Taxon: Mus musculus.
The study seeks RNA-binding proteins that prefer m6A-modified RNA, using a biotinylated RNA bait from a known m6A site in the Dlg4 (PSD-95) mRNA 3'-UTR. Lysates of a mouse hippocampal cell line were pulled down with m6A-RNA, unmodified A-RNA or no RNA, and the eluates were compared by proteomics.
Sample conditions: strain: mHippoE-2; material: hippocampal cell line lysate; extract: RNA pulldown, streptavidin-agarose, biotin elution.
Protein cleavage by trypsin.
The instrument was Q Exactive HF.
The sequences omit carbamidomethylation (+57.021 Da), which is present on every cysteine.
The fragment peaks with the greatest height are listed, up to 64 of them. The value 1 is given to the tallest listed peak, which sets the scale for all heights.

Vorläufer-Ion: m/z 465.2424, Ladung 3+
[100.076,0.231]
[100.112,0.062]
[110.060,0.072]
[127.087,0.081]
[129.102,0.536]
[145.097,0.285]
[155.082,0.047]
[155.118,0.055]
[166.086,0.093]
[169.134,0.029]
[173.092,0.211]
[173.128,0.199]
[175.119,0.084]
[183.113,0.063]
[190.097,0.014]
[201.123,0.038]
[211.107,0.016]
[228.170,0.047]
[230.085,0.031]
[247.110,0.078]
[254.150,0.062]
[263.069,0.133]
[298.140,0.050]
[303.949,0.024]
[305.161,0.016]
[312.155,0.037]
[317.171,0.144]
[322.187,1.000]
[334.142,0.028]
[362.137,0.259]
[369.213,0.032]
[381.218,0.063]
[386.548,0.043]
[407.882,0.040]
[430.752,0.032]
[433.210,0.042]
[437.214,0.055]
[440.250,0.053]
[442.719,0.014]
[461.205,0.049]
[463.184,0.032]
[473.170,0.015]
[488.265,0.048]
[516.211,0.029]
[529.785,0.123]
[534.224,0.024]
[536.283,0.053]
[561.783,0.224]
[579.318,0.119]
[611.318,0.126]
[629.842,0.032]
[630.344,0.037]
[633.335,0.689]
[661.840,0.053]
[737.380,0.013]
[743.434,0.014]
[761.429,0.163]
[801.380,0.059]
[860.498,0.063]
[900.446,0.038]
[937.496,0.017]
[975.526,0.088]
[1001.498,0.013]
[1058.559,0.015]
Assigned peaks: 322.187 -> y2; 633.335 -> y5; 145.097 -> a2; 362.137 -> VM[Oxidation]D internal; 561.783 -> y9++; 173.092 -> b2; 173.128 -> TV-CO internal; 761.429 -> y6; 317.171 -> y5++; 263.069 -> M[Oxidation]D internal; 611.318 -> y10++; 529.785 -> y9-CH4SO++; 579.318 -> y10-CH4SO++; 975.526 -> y8; 175.119 -> y1; 247.110 -> VM[Oxidation] internal; 860.498 -> y7; 183.113 -> TV-H2O internal; 381.218 -> y6++; 254.150 -> b3-H2O; 437.214 -> y3; 440.250 -> DVKP internal; 536.283 -> y4; 661.840 -> y11++; 461.205 -> VM[Oxidation]DV internal; 488.265 -> y8++; 228.170 -> VK internal; 155.082 -> b2-H2O; 407.882 -> y10+++; 201.123 -> TV internal; 312.155 -> PVD internal; 630.344 -> y11-CH4SO++ 13C; 463.184 -> TVM[Oxidation]D internal; 629.842 -> y11-CH4SO++; 430.752 -> y7++; 516.211 -> b5-H2O; 534.224 -> b5; 305.161 -> y2-NH3; 1058.559 -> y9-CH4SO
Putative peptide: ATVM[Oxidation]DVKPVDFR 99%
Calculated monoisotopic mass: 1392.7071 Da
Precursor mass error: -1.3 ppm
Bonds covered: 11 of 11
Protein's organism: Mus musculus
Observed mass: 1392.705 Da
Order taken from the database: none